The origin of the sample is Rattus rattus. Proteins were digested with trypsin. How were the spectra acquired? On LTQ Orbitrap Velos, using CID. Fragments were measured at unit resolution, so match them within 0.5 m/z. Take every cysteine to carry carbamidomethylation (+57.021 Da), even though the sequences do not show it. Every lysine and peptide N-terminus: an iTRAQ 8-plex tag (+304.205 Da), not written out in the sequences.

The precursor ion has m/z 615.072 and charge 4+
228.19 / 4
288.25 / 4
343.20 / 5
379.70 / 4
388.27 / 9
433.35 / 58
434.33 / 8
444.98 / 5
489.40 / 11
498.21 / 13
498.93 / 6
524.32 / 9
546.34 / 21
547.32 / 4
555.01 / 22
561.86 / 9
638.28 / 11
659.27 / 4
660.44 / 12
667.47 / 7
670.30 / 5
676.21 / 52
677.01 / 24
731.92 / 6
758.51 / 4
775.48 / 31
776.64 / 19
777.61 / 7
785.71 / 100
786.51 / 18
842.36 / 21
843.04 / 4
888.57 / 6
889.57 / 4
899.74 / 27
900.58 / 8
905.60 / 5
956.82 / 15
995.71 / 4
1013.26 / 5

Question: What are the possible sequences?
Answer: {"QLNDLW(diox)DQIEQAHLELR": "90%"}

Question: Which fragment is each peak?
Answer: 785.71 (y12++) | 433.35 (b1) | 775.48 (b4) | 899.74 (y14++) | 555.01 (y9++) | 842.36 (y13++) | 776.64 (b4 iso1) | 956.82 (y15++) | 498.21 (y8++) | 660.44 (b3) | 489.40 (y8-H2O++) | 638.28 (y15+++) | 561.86 (y13+++) | 388.27 (b4++) | 524.32 (y12+++) | 434.33 (b1 iso1) | 667.47 (y5) | 888.57 (b5) | 731.92 (b9++) | 1013.26 (y16++) | 889.57 (b5 iso1) | 995.71 (y8) | 288.25 (y2) | 758.51 (b4-NH3)